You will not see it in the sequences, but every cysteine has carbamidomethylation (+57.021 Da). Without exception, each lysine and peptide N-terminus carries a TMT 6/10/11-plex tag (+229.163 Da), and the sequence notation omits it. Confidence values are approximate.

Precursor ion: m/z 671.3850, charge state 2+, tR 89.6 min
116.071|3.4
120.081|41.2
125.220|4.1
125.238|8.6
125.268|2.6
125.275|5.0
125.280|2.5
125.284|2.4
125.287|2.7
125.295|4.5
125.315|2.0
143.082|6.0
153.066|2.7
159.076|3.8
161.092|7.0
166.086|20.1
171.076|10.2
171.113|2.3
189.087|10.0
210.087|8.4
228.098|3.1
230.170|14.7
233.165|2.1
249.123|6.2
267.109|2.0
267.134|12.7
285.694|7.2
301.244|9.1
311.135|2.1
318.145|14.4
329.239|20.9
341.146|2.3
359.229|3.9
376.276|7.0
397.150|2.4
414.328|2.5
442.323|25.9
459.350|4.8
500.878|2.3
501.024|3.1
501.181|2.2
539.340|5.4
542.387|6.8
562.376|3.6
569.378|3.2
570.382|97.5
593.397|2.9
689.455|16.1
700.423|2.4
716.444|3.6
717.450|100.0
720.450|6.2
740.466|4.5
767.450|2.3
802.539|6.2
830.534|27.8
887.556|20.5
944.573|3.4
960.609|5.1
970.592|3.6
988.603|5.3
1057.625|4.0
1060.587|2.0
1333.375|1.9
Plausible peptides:
1. VLQFLGTSTF (0.99)
Modifications: only the fixed ones
Share of listed intensity explained: 76%
Backbone bonds with an ion: 9 of 9
Source protein: Alcohol dehydrogenase 8b (LOC115543782, A0A8C4ZCS5)
Location: 139-148
Protein's organism: Gadus morhua
Measured neutral mass: 1340.755 Da
Peptide ends: one end was not made by the enzyme
Order not shown by the fragments: none
Ion assignments: 717.450 b4, 570.382 b3, 120.081 immonium F, 830.534 b5, 442.323 b2, 329.239 b1, 887.556 b6, 166.086 y1, 689.455 a4, 230.170 cleaved tag, 267.134 y2, 171.076 internal-TS-H2O, 189.087 internal-TS, 301.244 a1, 161.092 internal-TS-CO, 542.387 a3, 802.539 a5, 249.123 y2-H2O, 988.603 b7, 960.609 a7, 1057.625 b8-H2O, 159.076 internal-GT, 970.592 b7-H2O, 414.328 a2, 700.423 b4-NH3, 171.113 internal-LG

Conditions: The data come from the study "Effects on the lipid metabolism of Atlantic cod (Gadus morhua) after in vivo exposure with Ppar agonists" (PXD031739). The sample comes from Gadus morhua. Recorded for this sample: material: liver. Cleavage enzyme: trypsin. The fragmentation method was HCD, and the measurements were made on Q Exactive.